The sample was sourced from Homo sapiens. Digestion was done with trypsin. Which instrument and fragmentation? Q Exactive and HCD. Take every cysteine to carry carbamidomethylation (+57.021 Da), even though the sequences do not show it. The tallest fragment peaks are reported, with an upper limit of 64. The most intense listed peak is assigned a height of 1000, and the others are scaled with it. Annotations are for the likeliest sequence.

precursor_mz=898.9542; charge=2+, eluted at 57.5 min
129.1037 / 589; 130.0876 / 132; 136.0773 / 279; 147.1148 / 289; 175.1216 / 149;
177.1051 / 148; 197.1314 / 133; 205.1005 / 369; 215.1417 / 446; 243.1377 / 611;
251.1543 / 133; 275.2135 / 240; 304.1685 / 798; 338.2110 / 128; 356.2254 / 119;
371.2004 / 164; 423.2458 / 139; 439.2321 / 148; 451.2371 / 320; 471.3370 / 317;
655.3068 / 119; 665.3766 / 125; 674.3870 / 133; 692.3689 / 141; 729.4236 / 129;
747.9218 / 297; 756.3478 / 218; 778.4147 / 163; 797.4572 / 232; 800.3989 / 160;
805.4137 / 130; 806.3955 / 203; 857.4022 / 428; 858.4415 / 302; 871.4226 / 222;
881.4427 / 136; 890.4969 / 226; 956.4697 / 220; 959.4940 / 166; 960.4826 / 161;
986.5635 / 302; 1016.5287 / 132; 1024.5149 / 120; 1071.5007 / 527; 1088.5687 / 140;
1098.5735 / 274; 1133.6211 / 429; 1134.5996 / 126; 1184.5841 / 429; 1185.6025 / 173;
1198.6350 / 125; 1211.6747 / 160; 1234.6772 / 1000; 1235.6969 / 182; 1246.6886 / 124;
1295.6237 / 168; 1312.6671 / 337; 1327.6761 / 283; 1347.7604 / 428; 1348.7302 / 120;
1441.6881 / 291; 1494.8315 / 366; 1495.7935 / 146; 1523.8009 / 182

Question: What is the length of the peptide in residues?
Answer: A total of 15 residues.

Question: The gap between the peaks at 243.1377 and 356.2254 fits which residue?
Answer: The difference is 113.0877, which corresponds to leucine or isoleucine (L/I), residue mass 113.0841.

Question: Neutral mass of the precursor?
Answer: 1795.894 Da = 2 × (m/z − 1.00728).

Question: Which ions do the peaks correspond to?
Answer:
mz,ion
129.1037,y1-H2O
130.0876,y1-NH3
136.0773,imm. Y
147.1148,y1
215.1417,a2
243.1377,b2
338.2110,b3-H2O
356.2254,b3
371.2004,int(IEQ)
655.3068,y5
756.3478,y6
857.4022,y7
956.4697,y8
1071.5007,y9
1184.5841,y10
1295.6237,y11-NH3
1441.6881,y12

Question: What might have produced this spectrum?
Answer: EIIEQLDVTTSEYEK (firm)